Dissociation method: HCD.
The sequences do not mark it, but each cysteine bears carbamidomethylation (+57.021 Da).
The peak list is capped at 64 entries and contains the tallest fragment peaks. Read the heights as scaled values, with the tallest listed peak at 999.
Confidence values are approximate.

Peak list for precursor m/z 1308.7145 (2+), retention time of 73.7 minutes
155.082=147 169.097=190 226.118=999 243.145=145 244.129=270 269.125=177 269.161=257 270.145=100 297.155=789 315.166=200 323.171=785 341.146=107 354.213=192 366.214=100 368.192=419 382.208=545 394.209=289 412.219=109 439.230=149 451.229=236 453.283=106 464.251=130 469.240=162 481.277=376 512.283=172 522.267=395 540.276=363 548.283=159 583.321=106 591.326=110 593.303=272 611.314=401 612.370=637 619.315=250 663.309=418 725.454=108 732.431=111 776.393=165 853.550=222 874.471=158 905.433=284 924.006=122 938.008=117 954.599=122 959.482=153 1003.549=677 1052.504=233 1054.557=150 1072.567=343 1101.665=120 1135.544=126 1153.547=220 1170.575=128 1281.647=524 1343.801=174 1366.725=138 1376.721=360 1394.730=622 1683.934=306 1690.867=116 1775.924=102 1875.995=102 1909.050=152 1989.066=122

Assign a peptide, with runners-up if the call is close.
ATAAPAGAPPQPQDLEFTKLPNGLVI
Probability correct: 98%
Close rivals: none

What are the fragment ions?
y_6 612.370 | y_7 725.454 | y_8 853.550 | y_9 954.599 | y_10 1101.665 | y_12 1343.801 | y_15 1683.934 | y_17 1909.050 | y_18^2 1003.549 | b_3 244.129 | b_4 315.166 | b_5 412.219 | b_7 540.276 | b_8 611.314 | y_18-17 1989.066 | b_2-18 155.082 | b_3-18 226.118 | b_4-18 297.155 | b_5-18 394.209 | b_7-18 522.267 | b_8-18 593.303 | a_7 512.283 | a_8 583.321 | int AP 169.097 | int PNG 269.125 | int PPQ 323.171 | int PQD 341.146 | int LPNG 382.208 | int PQPQ 451.229 | int KLPN 453.283 | int PNGLV 481.277 | int PPQPQ 548.283 | int PPQPQD 663.309

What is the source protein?
Cytochrome b-c1 complex subunit 2, mitochondrial (UQCRC2, P22695), residues 24 to 49.